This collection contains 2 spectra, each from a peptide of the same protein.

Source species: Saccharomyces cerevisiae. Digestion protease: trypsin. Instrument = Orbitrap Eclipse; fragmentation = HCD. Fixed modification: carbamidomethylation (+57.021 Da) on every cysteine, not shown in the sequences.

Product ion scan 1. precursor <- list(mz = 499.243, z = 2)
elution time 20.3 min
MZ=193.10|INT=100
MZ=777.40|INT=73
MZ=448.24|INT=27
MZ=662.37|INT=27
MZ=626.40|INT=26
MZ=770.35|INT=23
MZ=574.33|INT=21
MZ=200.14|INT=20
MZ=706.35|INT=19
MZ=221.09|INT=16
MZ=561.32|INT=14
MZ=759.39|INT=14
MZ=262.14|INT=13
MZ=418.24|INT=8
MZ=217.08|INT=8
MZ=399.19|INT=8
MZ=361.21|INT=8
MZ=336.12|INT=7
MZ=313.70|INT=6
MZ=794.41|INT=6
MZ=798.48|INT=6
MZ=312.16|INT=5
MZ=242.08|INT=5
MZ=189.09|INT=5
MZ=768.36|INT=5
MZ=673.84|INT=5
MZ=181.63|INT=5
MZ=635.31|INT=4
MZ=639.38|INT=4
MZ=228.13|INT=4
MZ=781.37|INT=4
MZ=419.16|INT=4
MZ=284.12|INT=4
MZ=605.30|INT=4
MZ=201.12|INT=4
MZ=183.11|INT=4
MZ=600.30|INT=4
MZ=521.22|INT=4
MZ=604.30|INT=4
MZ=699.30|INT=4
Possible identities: {"GYDTISVDK": "99%"}
Fragment matches: 183.11 (int IS-18), 189.09 (int DT-28), 193.10 (a2), 201.12 (int IS), 217.08 (int DT), 221.09 (b2), 262.14 (y2), 336.12 (b3), 361.21 (y3), 419.16 (b4-18), 448.24 (y4), 561.32 (y5), 662.37 (y6), 759.39 (y7-18), 777.40 (y7)

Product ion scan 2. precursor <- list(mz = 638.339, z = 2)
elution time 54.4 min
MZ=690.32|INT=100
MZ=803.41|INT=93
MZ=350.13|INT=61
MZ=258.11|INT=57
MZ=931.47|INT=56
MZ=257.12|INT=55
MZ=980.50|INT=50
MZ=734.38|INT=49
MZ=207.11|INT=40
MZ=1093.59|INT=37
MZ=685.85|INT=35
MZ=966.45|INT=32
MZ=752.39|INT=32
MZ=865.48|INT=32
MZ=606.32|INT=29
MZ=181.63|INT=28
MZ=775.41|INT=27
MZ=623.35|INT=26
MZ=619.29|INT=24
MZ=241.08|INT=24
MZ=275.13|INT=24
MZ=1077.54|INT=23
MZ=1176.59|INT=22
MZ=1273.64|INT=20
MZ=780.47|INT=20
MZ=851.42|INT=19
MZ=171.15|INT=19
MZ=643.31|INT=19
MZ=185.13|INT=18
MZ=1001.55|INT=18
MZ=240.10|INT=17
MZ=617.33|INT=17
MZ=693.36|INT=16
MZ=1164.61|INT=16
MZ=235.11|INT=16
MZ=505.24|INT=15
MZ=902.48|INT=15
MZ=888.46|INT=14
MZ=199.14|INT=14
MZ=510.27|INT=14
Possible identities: {"VVPPFYNAIQQ": "99%"}
Fragment matches: 171.15 (a2), 199.14 (b2), 257.12 (y2-18), 258.11 (y2-17), 275.13 (y2), 888.46 (b8), 980.50 (y8), 1001.55 (b9), 1077.54 (y9), 1176.59 (y10)

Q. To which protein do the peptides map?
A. Saccharopepsin (PEP4, P07267).

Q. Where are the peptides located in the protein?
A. GYDTISVDK (201-209), VVPPFYNAIQQ (210-220).

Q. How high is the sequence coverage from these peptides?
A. Of 405 residues, they cover 20 (5%).